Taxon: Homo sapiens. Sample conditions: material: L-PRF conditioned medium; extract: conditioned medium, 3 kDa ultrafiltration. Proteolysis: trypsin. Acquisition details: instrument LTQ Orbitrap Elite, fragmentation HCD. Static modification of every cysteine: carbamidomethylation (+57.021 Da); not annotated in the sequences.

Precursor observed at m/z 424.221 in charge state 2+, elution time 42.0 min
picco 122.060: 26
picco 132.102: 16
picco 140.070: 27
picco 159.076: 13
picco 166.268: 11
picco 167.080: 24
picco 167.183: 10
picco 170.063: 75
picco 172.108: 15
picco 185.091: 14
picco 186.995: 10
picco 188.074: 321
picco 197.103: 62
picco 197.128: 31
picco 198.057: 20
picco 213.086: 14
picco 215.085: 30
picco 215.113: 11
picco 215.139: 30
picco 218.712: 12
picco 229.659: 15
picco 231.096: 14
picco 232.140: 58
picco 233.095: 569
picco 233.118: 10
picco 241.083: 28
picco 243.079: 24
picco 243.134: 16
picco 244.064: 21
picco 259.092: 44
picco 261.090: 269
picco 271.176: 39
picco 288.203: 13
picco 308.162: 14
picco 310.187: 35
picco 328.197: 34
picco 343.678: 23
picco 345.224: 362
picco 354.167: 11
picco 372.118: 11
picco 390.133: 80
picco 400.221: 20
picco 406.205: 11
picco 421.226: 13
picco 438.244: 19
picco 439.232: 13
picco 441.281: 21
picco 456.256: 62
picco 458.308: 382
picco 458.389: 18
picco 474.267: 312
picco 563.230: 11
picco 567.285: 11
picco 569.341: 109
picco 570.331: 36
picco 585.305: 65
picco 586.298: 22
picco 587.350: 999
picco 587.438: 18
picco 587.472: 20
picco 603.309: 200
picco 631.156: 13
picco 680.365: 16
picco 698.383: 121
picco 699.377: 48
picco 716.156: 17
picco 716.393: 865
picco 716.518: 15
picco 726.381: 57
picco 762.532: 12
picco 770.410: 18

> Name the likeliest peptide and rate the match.
1. MEEIGRI	firm

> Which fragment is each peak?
[(132.102, "y_1"), (215.139, "internal EI-CO"), (229.659, "y_4²⁺"), (231.096, "internal EE-CO"), (233.095, "a_2"), (241.083, "internal EE-H2O"), (243.079, "b_2-H2O"), (243.134, "internal EI"), (259.092, "internal EE"), (261.090, "b_2"), (271.176, "y_2-NH3"), (288.203, "y_2"), (328.197, "y_3-NH3"), (345.224, "y_3"), (390.133, "b_3"), (441.281, "y_4-NH3"), (456.256, "internal EIGR"), (458.308, "y_4"), (569.341, "y_5-H2O"), (587.350, "y_5"), (698.383, "y_6-H2O"), (716.393, "y_6")]